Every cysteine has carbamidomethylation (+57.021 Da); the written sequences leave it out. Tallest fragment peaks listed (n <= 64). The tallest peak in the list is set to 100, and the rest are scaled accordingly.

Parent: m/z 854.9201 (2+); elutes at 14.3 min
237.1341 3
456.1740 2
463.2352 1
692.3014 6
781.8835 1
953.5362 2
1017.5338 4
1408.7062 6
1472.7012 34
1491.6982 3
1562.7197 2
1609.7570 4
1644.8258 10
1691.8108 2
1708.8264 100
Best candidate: VHPENDPKGEGM(ox)AIAK
Chance of being right: 0.90
Elemental formula: C72H117N21O25S
Cleavages seen: 6 of 15
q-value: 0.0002
Protein match: Ketol-acid reductoisomerase (NADP(+)) (ilvC, P58256)
Position in protein: 177-192
Protein's organism: Escherichia coli
Observed mass: 1707.826 Da
Ion assignments:
237.1341 → b2
456.1740 → internal PEND
463.2352 → b4
692.3014 → b6
953.5362 → y10-CH4SO
1017.5338 → y10
1408.7062 → y14-CH4SO
1472.7012 → y14
1491.6982 → b14
1562.7197 → b15
1609.7570 → y15
1708.8264 → parent

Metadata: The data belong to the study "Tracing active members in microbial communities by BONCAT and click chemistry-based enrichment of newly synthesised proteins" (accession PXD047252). The study covers Saccharomyces cerevisiae and Escherichia coli str. K-12 substr. W3110. The study develops a workflow to enrich newly synthesised proteins labelled by BONCAT (azidohomoalanine) using click chemistry and streptavidin affinity capture for metaproteomics. It was tested on a mixture of AHA-labelled E. coli shifted from glucose to lactose and unlabelled yeast. It was then applied to a laboratory biogas reactor community shifted from glucose to ethanol. For digestion, trypsin was used. The spectra were recorded on Bruker Daltonics timsTOF series.